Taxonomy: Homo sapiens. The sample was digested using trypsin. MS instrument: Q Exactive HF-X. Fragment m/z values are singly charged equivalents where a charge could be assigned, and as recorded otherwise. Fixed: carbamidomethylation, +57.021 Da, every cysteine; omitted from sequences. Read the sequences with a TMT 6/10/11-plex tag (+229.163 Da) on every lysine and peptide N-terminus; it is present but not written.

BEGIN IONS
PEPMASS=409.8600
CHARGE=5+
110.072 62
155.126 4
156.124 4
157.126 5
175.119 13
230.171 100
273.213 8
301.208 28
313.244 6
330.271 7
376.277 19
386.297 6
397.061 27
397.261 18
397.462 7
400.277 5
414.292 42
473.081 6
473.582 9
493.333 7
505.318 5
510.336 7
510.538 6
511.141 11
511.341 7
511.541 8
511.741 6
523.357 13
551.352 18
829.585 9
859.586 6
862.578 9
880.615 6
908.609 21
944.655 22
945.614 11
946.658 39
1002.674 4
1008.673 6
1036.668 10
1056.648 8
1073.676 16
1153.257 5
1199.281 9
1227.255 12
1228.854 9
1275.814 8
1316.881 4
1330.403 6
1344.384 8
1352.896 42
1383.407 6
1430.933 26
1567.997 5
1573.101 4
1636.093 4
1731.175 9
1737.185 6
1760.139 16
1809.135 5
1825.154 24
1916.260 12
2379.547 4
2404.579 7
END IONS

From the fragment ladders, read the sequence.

The precursor sits at m/z 409.8600 with charge 5+, so the neutral mass is 2044.264 Da.

y series, reading in from the C-terminus, initial value water plus a proton (19.018):
y1 376.277: +357.259 = K(+229.16)
y2 505.318: +129.041 = E
y3 862.578: +357.260 = K(+229.16)
Delta (MH+ - last y): 1182.69 = an open gap

In the b series, reading runs from the N-terminus and begins at a proton (1.007):
b1 301.208: +300.201 = A with the terminal +229.16
b2 414.292: +113.084 = L/I
b3 551.352: +137.060 = H
b4 908.609: +357.257 = K(+229.16)
b5 1036.668: +128.059 = Q

Between the cleavages of b 1036.668 and y 862.578, by the precursor mass: 147.03 = M(+15.99)

The matching peptide is ALHKQM[+15.9949]KEK; 2044.264 Da is its calculated mass. Telling L from I takes more than these masses.

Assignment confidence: high, 99%
Identified fragments: y1+ (376.277) | y2+ (505.318) | y3+ (862.578) | b1+ (301.208) | b2+ (414.292) | b3+ (551.352) | b4+ (908.609) | b5+ (1036.668) | y4-CH4SO+ (945.614) | y5-CH4SO+ (1073.676) | y6-CH4SO+ (1430.933) | y7-CH4SO+ (1567.997) | a1+ (273.213) | a2+ (386.297) | a3+ (523.357) | a4+ (880.615) | a5+ (1008.673) | parent-CH4SO^5 (397.061) | imm H (110.072) | cleaved tag (230.171) | parent-CH4SO^5 isotope (397.261) | parent-CH4SO^5 2nd isotope (397.462)